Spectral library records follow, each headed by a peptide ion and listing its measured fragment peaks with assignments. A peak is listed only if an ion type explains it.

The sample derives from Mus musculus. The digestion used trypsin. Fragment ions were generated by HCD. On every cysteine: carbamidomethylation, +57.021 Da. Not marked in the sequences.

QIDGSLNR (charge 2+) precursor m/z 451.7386
661.328 = 100 = y6; 546.302 = 73 = y5; 175.120 = 45 = y1; 214.155 = 22 = a2
489.281 = 16 = y4; 272.135 = 14 = y2-NH3; 402.244 = 14 = y3; 201.122 = 8 = internal-SL
158.093 = 8 = y1-NH3
Probability correct: 0.99

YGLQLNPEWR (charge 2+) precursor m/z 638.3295
814.422 = 100 = y6; 587.295 = 80 = y4; 701.335 = 74 = y5; 942.481 = 64 = y7
136.076 = 31 = Y immonium; 361.199 = 29 = y2; 221.093 = 25 = b2; 1112.574 = 24 = y9
925.456 = 23 = y7-NH3; 684.314 = 21 = y5-NH3; 242.150 = 19 = internal-LQ; 334.176 = 17 = b3
570.267 = 13 = y4-NH3; 175.118 = 13 = y1; 299.172 = 11 = internal-GLQ; 1095.565 = 10 = y9-NH3
462.234 = 9 = b4; 1055.569 = 9 = y8; 444.228 = 6 = b4-H2O; 171.113 = 6 = internal-GL
193.097 = 5 = a2
Probability correct: 0.99

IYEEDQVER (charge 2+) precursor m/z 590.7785
904.403 = 100 = y7; 1067.466 = 47 = y8; 249.161 = 47 = a2; 136.076 = 47 = Y immonium
775.356 = 28 = y6; 531.288 = 22 = y4; 175.119 = 18 = y1; 646.318 = 18 = y5
277.155 = 10 = b2
Probability correct: 0.99